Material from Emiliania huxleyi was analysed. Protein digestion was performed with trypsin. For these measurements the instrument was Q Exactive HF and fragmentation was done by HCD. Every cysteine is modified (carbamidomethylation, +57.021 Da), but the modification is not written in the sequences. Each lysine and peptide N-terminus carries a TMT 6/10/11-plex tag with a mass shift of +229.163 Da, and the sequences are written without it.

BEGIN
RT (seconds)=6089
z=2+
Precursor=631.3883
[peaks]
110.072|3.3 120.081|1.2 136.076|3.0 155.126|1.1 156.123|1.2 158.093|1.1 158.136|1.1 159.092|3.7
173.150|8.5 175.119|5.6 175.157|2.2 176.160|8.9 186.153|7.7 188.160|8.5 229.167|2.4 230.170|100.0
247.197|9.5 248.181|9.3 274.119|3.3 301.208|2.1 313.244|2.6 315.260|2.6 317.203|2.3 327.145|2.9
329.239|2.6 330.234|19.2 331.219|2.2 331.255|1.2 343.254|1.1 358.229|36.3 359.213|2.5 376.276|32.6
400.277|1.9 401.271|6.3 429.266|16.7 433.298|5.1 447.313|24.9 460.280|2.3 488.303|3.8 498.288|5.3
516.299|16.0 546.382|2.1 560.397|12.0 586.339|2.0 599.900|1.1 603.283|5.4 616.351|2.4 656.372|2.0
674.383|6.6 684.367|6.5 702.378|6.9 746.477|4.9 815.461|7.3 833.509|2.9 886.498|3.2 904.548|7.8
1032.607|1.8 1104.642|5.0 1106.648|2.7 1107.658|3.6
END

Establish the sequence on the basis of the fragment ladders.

Precursor neutral mass is 1260.762 Da (m/z 631.3883, charge state 2+).

Take water plus a proton (19.018) as the start and read the y series from the C-terminus:
y1 376.276: +357.258 = K(+229.16)
y2 447.313: +71.037 = A
y3 560.397: +113.084 = L/I
y4 746.477: +186.080 = W
y5 833.509: +87.032 = S
y6 904.548: +71.039 = A
Between the last y ion and the whole peptide (MH+): 357.22 = Q with the terminal +229.16

We read the b series from the N-terminus, starting from a proton (1.007):
b1 358.229: +357.222 = Q with the terminal +229.16
b2 429.266: +71.037 = A
b3 516.299: +87.033 = S
b4 702.378: +186.079 = W
b5 815.461: +113.083 = L/I
b6 886.498: +71.037 = A
Remainder from the last b ion to MH+ minus water: 357.26 = K(+229.16)

Matched peptide: QASWLAK. Calculated mass: 1260.760 Da. Note that the steps do not separate L from I.

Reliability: 99%
Matched peaks: immonium W 159.092, whole tag 230.170, int(SW) 274.119, a1 330.234, b1 358.229, y1 376.276, a2 401.271, b2 429.266, y2 447.313, a3 488.303, b3-H2O 498.288, b3 516.299, y3 560.397, a4 674.383, b4-H2O 684.367, b4 702.378, y4 746.477, b5 815.461, y5 833.509, b6 886.498, y6 904.548